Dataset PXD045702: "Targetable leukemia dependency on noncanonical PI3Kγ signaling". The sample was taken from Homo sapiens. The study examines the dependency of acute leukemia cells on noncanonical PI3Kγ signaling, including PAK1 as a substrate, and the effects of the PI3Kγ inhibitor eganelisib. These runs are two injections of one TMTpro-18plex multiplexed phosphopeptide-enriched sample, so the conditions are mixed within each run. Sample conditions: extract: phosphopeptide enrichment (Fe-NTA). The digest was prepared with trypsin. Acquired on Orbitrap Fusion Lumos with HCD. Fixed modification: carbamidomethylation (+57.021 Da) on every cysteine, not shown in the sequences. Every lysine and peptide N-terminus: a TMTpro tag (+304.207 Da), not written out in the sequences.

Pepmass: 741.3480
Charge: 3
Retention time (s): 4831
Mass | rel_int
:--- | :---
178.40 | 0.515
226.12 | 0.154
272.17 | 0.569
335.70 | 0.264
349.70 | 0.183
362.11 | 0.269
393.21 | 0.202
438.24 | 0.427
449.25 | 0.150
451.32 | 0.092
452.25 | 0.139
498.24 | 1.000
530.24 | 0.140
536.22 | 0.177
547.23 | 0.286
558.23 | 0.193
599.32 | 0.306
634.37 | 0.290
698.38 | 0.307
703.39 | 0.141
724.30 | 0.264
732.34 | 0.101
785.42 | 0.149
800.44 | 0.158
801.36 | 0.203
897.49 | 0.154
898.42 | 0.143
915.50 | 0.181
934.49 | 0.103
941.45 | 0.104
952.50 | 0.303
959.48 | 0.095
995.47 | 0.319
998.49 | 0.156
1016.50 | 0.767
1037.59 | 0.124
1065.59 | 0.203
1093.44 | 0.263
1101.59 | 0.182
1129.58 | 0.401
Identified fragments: y2 at 272.17; y4 at 536.22; y6 at 732.34; y9 at 1093.44; y9^2 at 547.23; b1 at 452.25; b2 at 599.32; b3 at 698.38; b4 at 785.42; b6 at 959.48; b7 at 1016.50; b8 at 1129.58; y4-H3PO4 at 438.24; y6-H3PO4 at 634.37; y7-H3PO4 at 801.36; y8-H3PO4 at 898.42; y9-H3PO4 at 995.47; y9-H3PO4^2 at 498.24; b7-CH4SO at 952.50; b7-H2O at 998.49; b8-CH4SO at 1065.59; a8 at 1101.59; int(PPS[Phospho]) at 362.11; int(PPS[Phospho]PV) at 558.23
Top candidate: M[Oxidation]FVSSSGLPPS[Phospho]PVPS[Phospho]PR
Chance of being right: 99%
Modified residues: oxidation on M1, phosphorylation on S11 and phosphorylation on S15
Formula: C86[13C]7H151N21[15N]2O33P2S
Mass error: +0.3 ppm
Bond coverage: 10 of 16
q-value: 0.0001
Taxon: Homo sapiens
Neutral mass: 2221.022 Da
Order not fixed by the main ion series: P9-S11, P12-V13, P14-S15, P16-R17